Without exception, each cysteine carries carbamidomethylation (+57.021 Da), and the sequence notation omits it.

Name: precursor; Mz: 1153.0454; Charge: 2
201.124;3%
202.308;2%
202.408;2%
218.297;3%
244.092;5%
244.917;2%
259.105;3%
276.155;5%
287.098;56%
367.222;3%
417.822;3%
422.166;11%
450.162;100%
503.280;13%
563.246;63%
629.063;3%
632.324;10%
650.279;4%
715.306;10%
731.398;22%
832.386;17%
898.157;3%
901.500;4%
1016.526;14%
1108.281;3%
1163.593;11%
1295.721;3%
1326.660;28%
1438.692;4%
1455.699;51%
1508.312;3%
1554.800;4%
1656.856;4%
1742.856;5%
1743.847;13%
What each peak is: internal LS 201.124; internal EN 244.092; a2 259.105; y2 276.155; b2 287.098; a3 422.166; b3 450.162; y4 503.280; b4 563.246; y5 632.324; b5 650.279; y6 731.398; b7-18 832.386; y8 901.500; y9 1016.526; y10 1163.593; y11 1326.660; y12 1455.699; y15 1742.856
Proposed peptide: (+43.01)-DQYLSTVEYFDAVVENLEK
How sure: 0.90
Alternatives: n/a
Chemical formula: C103H153N23O37 | Monoisotopic mass: 2304.0798 Da | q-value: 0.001 | Precursor neutral mass: 2304.076 Da | Residues the ladder does not order: D1-Q2, T6-V7, A12-V13, N16-L17, E18-K19

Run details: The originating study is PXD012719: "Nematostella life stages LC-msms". The specimen is from Nematostella vectensis. Proteolysis: trypsin. Instrument = Q Exactive. The peak lists were processed by MaxQuant, which moves fragments of known charge to their 1+ m/z.